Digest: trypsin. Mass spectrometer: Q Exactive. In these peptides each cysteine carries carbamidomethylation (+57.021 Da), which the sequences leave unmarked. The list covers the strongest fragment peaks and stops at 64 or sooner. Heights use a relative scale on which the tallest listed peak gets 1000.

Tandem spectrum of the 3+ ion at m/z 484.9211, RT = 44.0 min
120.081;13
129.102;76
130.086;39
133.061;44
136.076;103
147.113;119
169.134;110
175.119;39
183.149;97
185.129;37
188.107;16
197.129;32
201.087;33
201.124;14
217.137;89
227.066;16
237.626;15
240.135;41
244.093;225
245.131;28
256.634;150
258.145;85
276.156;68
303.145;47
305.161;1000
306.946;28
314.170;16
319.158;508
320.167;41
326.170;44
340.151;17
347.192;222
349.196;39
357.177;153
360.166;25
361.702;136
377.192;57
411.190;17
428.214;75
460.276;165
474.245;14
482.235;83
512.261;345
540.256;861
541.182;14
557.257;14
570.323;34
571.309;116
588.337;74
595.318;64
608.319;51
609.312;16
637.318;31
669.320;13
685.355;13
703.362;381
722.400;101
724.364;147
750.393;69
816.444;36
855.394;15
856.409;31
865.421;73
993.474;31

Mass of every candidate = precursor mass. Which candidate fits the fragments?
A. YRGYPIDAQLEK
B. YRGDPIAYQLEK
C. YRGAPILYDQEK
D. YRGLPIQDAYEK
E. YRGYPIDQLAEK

It's E: YRGYPIDQLAEK. Per candidate, the matched b and y ions number 12 for A, 4 for B, 4 for C, 5 for D and 14 for E.

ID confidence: 99%
Interpreted peaks:
ion	m/z
y1-18	129.10
y1-17	130.09
imm(Y)	136.08
y1	147.11
internal LA	185.13
internal AE	201.09
internal DQ	244.09
y2-18	258.15
y2	276.16
b2-17	303.15
internal LAE	314.17
b5^2+	319.16
b2	320.17
internal PID	326.17
y3	347.19
a3	349.20
internal IDQ	357.18
b3-17	360.17
b3	377.19
internal DQLA	428.21
y4	460.28
internal RGYP	474.25
a4	512.26
b4	540.26
y5-18	570.32
y5-17	571.31
y5	588.34
y6-18	685.36
y6	703.36
a6	722.40
b6	750.39
y7	816.44
b7	865.42
b8	993.47